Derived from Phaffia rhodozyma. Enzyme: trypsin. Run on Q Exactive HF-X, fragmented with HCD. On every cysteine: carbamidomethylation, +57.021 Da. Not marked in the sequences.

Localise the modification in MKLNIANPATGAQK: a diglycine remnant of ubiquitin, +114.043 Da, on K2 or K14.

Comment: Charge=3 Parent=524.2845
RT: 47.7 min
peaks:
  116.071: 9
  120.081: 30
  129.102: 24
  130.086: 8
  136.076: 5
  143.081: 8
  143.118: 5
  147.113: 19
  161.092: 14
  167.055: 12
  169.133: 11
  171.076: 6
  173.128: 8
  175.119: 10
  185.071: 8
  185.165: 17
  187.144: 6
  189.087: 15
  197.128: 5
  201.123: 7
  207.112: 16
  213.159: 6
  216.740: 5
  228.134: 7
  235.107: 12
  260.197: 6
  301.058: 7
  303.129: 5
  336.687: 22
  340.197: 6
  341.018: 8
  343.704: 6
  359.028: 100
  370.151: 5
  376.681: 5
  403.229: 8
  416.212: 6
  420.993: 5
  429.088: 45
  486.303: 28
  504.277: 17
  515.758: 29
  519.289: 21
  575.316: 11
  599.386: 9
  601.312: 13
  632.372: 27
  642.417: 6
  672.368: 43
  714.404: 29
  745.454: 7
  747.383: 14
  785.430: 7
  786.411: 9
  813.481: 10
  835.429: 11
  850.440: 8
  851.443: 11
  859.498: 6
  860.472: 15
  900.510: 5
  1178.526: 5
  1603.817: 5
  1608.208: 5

The location is K2: MK[GG]LNIANPATGAQK. The assignment to K2 agrees with y7(2+) at 336.687, y7 at 672.368 and b5 at 714.404, while the assignment to K14 does not.

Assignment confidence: 99%
Labelled peaks: {"147.113": "y1", "403.229": "y4", "504.277": "y5", "575.316": "y6", "672.368": "y7", "336.687": "y7(2+)", "786.411": "y8", "601.312": "b4", "714.404": "b5", "785.430": "b6", "129.102": "y1-H2O", "130.086": "y1-NH3"}